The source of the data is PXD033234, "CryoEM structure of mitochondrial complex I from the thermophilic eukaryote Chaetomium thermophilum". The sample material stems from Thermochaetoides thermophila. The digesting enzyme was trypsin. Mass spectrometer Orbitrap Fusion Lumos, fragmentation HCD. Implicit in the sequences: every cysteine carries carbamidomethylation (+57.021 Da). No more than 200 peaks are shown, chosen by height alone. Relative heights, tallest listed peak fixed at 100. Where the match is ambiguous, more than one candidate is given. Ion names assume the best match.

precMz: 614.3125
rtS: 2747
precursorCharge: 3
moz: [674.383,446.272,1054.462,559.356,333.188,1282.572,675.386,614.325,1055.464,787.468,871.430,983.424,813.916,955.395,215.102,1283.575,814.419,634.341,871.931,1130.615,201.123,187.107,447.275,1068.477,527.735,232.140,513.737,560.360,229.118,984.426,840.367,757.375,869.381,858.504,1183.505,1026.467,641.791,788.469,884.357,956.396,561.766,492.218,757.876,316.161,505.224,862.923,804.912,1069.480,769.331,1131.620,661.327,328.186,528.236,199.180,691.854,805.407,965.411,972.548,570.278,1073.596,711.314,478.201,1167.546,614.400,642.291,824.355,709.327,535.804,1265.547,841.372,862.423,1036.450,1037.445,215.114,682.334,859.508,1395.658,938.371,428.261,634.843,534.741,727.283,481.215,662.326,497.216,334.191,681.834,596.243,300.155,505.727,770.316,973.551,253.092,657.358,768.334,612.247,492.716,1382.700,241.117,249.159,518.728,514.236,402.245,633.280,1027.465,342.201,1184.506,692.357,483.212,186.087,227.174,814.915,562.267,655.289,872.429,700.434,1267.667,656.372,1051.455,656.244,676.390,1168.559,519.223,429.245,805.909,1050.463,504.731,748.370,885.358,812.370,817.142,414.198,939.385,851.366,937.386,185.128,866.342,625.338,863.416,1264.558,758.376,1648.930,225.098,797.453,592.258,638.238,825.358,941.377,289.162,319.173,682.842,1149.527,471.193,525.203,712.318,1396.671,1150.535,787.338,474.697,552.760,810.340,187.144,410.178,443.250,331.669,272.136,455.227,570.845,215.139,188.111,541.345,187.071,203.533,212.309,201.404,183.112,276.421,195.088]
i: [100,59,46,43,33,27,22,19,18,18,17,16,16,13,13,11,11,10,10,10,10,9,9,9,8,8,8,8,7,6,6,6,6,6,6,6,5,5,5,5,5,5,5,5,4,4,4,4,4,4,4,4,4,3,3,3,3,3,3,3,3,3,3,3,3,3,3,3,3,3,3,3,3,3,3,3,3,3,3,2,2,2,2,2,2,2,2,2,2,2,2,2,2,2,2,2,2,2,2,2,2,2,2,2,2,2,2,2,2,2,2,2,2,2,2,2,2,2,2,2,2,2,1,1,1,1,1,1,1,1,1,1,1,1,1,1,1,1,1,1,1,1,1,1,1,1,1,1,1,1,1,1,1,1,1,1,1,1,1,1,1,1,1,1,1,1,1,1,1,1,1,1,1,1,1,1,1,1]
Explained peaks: {"232.140": "y2", "333.188": "y3", "446.272": "y4", "559.356": "y5", "674.383": "y6", "787.468": "y7", "858.504": "y8", "972.548": "y9", "1073.596": "y10", "1130.615": "y11", "1267.667": "y12", "634.341": "y12²⁺", "1382.700": "y13", "691.854": "y13²⁺", "757.375": "y14²⁺", "813.916": "y15²⁺", "871.430": "y16²⁺", "215.102": "b2", "328.186": "b3", "711.314": "b6", "768.334": "b7", "869.381": "b8", "983.424": "b9", "492.218": "b9²⁺", "1054.462": "b10", "527.735": "b10²⁺", "1167.546": "b11", "1282.572": "b12", "641.791": "b12²⁺", "1395.658": "b13", "215.114": "y2-NH3", "316.161": "y3-NH3", "428.261": "y4-H2O", "429.245": "y4-NH3", "541.345": "y5-H2O", "656.372": "y6-H2O", "657.358": "y6-NH3", "625.338": "y12-H2O²⁺", "748.370": "y14-H2O²⁺", "804.912": "y15-H2O²⁺", "862.423": "y16-H2O²⁺", "862.923": "y16-NH3²⁺", "851.366": "b8-H2O", "965.411": "b9-H2O", "483.212": "b9-H2O²⁺", "1036.450": "b10-H2O", "518.728": "b10-H2O²⁺", "519.223": "b10-NH3²⁺", "1149.527": "b11-H2O", "1264.558": "b12-H2O", "1265.547": "b12-NH3", "633.280": "b12-NH3²⁺", "187.107": "a2", "1026.467": "a10", "185.128": "AL internal", "186.087": "NA internal", "187.144": "LT-CO internal", "195.088": "HG internal", "199.180": "IL-CO internal", "201.123": "DL-CO internal", "215.139": "LT internal", "225.098": "DH-CO internal", "227.174": "IL internal", "229.118": "DL internal", "253.092": "DH internal", "300.155": "ALD internal", "342.201": "LDI internal", "410.178": "HGTN internal", "414.198": "NALD internal", "443.250": "DILT internal", "497.216": "LMDH internal", "188.111": "a2 M+1", "334.191": "y3 M+1", "447.275": "y4 M+1", "492.716": "b9²⁺ M+1", "528.236": "b10²⁺ M+1", "560.360": "y5 M+1", "634.843": "y12²⁺ M+1", "642.291": "b12²⁺ M+1", "675.386": "y6 M+1", "676.390": "y6 M+2", "692.357": "y13²⁺ M+1", "712.318": "b6 M+1", "757.876": "y14²⁺ M+1", "758.376": "y14²⁺ M+2", "788.469": "y7 M+1", "805.407": "y15-H2O²⁺ M+1", "805.909": "y15-H2O²⁺ M+2", "814.419": "y15²⁺ M+1", "814.915": "y15²⁺ M+2", "859.508": "y8 M+1", "871.931": "y16²⁺ M+1", "872.429": "y16²⁺ M+2", "973.551": "y9 M+1", "984.426": "b9 M+1", "1027.465": "a10 M+1", "1037.445": "b10-H2O M+1", "1055.464": "b10 M+1", "1131.620": "y11 M+1", "1150.535": "b11-H2O M+1", "1168.559": "b11 M+1", "1283.575": "b12 M+1", "1396.671": "b13 M+1"}
First choice: VDLMDHGTNALDILTGR
Chance of being right: 99%
Modified residues: none | Calculated mass: 1839.9149 Da | Error: +0.4 ppm | Intensity explained: 79% | From protein: dynamin GTPase (CTHT_0059440, G0SER5) | Protein positions: 212-228 | Neutral mass: 1839.916 Da